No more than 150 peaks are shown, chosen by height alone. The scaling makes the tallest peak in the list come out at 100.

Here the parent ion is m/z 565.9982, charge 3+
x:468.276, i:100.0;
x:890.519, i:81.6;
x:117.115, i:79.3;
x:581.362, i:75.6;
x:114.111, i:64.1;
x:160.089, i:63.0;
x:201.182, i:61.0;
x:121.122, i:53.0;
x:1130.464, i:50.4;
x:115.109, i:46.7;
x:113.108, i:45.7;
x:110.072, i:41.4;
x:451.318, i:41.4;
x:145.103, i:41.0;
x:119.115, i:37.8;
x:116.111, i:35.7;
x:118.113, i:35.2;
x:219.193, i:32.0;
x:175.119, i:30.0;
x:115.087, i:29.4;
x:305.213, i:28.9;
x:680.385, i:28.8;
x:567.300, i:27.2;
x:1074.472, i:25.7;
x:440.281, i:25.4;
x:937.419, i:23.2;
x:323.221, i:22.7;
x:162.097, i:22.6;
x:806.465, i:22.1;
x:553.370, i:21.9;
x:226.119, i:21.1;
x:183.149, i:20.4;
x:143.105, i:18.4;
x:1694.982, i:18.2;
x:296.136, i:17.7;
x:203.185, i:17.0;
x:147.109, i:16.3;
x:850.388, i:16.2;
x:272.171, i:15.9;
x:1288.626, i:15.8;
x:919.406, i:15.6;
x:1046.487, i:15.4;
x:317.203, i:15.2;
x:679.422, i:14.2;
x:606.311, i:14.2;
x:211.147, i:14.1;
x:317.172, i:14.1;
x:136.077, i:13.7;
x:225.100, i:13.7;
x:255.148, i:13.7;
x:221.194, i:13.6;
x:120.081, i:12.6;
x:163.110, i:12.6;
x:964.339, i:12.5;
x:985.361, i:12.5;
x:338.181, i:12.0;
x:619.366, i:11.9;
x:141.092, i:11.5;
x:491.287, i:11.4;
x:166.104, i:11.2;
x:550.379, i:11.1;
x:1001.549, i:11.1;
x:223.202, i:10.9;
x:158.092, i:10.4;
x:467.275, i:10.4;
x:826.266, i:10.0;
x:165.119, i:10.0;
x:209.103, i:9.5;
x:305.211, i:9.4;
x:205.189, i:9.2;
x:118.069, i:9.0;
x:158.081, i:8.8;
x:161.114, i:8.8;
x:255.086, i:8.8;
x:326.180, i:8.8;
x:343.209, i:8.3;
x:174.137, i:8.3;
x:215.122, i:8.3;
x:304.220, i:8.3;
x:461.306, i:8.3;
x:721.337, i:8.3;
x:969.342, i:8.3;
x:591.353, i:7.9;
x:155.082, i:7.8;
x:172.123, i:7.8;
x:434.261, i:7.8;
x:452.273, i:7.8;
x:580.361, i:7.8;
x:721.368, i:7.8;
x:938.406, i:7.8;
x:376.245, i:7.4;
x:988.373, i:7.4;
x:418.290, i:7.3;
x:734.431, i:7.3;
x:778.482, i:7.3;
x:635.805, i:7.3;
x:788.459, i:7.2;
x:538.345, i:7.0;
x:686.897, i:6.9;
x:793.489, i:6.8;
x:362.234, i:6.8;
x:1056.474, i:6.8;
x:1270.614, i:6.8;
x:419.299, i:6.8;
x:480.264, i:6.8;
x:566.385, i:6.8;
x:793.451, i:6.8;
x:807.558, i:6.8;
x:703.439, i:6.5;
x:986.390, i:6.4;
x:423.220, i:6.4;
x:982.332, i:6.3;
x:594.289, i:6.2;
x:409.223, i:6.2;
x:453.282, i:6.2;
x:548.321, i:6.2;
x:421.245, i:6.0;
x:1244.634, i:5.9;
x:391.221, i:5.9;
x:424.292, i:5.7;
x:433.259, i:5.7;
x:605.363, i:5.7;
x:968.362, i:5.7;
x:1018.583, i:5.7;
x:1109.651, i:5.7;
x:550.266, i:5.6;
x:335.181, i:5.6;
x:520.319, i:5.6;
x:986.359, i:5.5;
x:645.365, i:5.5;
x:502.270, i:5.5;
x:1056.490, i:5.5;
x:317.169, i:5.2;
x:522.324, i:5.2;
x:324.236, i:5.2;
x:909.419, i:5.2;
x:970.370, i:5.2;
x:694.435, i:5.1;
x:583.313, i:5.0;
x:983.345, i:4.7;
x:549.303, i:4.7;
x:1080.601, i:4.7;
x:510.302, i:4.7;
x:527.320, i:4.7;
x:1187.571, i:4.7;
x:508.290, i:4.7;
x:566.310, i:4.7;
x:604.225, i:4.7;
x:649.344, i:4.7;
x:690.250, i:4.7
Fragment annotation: 110.072: H immonium, 113.108: tag reporter, 114.111: tag reporter, 115.109: tag reporter, 116.111: tag reporter, 117.115: tag reporter, 118.113: tag reporter, 119.115: tag reporter, 121.122: tag reporter, 136.077: Y immonium, 158.092: y1-NH3, 175.119: y1, 255.148: y2-NH3, 272.171: y2, 296.136: internal SHA, 305.213: tag ion, 326.180: y3-NH3, 338.181: internal LSH, 343.209: y3, 440.281: a1, 468.276: b1, 480.264: y4, 548.321: internal PLLSH, 550.266: y5-NH3, 553.370: a2, 581.362: b2, 680.385: y6, 778.482: a4, 788.459: b4-H2O, 806.465: b4, 890.519: y8, 1001.549: y9-NH3, 1018.583: y9
Assignment: (itraq8)-YLPQPLLSHAPR
ID confidence: confident, 99%
Monoisotopic mass: 1694.9775 Da
Precursor mass error: -2.8 ppm
Protein match: Cyclin-dependent kinase 18 (Cdk18, Q04899)
Location: 359-370
Taxon: Mus musculus
Order taken from the database: P5-L6, L7-S8

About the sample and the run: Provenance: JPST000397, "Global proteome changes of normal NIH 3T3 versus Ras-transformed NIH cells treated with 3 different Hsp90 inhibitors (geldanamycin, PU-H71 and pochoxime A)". Taxonomy: Mus musculus. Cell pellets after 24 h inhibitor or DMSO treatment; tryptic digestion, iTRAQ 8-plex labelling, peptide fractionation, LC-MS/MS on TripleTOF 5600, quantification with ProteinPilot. Sample details: material: cultured fibroblast cells; time: 24 h treatment; medium: DMEM with 10% fetal bovine serum; mixed in run: normal NIH-3T3 and Ras-transformed NIH-3T3 cells treated with vehicle (DMSO), geldanamycin, PU-H71 or pochoxime A. The digestion used trypsin. For these measurements the instrument was TripleTOF 5600.